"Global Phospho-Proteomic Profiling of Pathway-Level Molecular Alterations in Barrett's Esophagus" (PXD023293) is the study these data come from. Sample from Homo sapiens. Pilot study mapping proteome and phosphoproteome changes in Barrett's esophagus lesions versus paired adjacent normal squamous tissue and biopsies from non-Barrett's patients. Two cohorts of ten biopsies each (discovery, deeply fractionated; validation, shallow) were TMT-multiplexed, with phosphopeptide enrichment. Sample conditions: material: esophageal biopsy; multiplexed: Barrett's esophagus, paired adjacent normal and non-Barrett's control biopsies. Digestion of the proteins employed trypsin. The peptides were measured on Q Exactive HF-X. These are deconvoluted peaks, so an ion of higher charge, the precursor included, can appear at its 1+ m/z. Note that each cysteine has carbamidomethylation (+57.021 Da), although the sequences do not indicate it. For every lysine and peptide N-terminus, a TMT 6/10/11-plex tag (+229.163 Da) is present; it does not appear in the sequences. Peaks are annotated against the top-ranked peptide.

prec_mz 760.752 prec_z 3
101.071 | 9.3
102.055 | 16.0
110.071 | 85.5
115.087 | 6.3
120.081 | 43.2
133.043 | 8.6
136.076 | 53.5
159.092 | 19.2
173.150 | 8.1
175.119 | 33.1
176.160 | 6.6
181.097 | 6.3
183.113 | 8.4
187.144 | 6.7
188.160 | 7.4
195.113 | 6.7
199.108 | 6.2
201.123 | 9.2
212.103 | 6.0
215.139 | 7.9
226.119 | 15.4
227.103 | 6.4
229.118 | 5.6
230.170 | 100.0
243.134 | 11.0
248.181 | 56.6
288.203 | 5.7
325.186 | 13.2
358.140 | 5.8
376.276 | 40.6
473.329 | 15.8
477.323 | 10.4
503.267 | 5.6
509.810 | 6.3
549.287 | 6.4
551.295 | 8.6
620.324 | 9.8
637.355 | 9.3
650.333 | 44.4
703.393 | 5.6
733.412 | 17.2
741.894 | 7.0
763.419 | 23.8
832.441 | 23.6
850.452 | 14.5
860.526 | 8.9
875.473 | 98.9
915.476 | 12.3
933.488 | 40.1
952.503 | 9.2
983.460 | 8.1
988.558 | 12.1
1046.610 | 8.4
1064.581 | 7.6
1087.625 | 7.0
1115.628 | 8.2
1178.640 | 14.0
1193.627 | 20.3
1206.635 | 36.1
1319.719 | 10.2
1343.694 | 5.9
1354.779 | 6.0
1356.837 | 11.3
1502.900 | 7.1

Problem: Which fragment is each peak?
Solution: y1 (175.12), y4 (551.30), y7 (875.47), y8 (988.56), y9 (1087.63), b4 (650.33), b5 (763.42), b6 (850.45), b8 (1064.58), b9 (1193.63), b6-H2O (832.44), b7-H2O (933.49), int(PQV) (325.19), imm. Q (101.07), imm. E (102.06), imm. F (120.08), imm. Y (136.08), tag ion (230.17)

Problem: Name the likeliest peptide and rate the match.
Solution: GFSELSTLEVLPQVYNVR, 0.99